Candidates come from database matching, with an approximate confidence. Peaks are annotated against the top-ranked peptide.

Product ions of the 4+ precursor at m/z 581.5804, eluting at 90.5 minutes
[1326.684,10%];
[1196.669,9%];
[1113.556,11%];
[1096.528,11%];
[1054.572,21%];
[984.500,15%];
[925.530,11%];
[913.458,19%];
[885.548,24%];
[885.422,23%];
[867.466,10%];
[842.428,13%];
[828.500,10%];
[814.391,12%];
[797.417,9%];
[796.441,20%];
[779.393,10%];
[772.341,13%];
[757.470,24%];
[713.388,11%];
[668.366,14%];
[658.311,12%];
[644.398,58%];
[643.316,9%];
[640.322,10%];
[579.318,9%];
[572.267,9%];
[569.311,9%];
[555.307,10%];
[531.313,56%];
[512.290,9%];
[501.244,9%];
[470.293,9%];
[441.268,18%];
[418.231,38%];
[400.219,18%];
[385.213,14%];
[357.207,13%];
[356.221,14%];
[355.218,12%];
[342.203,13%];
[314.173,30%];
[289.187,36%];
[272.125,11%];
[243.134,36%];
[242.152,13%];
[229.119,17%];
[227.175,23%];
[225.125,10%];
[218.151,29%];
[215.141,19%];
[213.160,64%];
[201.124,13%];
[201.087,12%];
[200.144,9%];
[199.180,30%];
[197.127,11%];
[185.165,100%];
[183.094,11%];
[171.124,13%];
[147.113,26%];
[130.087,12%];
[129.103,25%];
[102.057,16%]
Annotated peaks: 147.113 -> y1 +K, 218.151 -> y2 +A, 289.187 -> y3 +A, 418.231 -> y4 +E, 531.313 -> y5 +L, 644.398 -> y6 +L, 757.470 -> y7 +L, 885.548 -> y9 +GA, 213.160 -> b2 +LV, 441.268 -> b4 +VE, 925.530 -> b8, 1054.572 -> b9 +E, 1196.669 -> b11 +AA, 129.103 -> y1-18, 130.087 -> y1-17, 201.124 -> y2-17, 400.219 -> y4-18, 185.165 -> a2, 199.180 -> internal LL-28, 201.087 -> internal EA, 215.141 -> internal EL-28, 225.125 -> internal EL-18, 227.175 -> internal LL, 229.119 -> internal VE, 242.152 -> internal LGA, 243.134 -> internal EL, 272.125 -> internal EAA, 314.173 -> internal AEL, 342.203 -> internal VEL
Possible identities:
1) LVVELNKEEAAELGALLLEAAK [99%]
Modifications: none
Formula: C104H179N25O34
Theoretical neutral mass: 2322.3046 Da
Intensity explained: 66%
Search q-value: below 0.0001
Protein: DUF3117 domain-containing protein (Cgl1114, Q8NRD8)
Protein positions: 34-55
Protein's organism: Corynebacterium glutamicum
Neutral mass: 2322.292 Da
Residues whose order the peaks leave open: L1-V2, V3-E4, L5-E8, E12-L13, G14-A15

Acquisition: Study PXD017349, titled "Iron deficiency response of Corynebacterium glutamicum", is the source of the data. Sample organism: Corynebacterium glutamicum ATCC 13032. Sample details: strain: ATCC 13032; genotype: wild type; material: cells; medium: glucose minimal medium; time: late exponential phase; treatment: regular iron; dose: 36 µM iron. Proteins were subjected to digestion with trypsin. Instrument | TripleTOF 6600.